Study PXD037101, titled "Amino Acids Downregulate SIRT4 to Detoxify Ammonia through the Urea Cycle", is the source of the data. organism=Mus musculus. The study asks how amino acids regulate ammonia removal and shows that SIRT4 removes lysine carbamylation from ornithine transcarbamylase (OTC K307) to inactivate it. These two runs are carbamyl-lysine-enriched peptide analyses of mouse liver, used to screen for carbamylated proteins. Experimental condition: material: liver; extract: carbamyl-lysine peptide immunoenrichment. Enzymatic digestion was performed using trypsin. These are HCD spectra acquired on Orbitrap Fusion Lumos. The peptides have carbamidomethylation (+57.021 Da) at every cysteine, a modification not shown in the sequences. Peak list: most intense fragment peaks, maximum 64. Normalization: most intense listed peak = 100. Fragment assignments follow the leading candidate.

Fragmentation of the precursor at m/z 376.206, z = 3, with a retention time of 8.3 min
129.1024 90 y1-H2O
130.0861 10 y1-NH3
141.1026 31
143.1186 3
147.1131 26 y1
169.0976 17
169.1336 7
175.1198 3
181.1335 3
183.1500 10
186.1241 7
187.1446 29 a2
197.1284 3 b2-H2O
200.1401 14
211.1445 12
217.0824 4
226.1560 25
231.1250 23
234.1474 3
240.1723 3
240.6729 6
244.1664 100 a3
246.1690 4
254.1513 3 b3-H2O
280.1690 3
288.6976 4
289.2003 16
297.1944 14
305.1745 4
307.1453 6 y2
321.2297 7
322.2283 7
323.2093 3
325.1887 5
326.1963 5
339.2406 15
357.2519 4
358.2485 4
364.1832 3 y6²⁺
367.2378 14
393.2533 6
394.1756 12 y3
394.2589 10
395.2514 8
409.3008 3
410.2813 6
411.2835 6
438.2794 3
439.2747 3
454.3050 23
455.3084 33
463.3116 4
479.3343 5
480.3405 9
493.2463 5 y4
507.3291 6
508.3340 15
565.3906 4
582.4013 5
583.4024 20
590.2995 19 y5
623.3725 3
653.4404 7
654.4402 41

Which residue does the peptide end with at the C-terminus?
Lysine (K)

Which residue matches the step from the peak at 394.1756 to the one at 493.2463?
The observed gap, 99.0707, agrees with the residue mass of valine (V), 99.0684.

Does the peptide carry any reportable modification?
Nope.

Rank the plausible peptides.
TLGKHPVSCK, 99%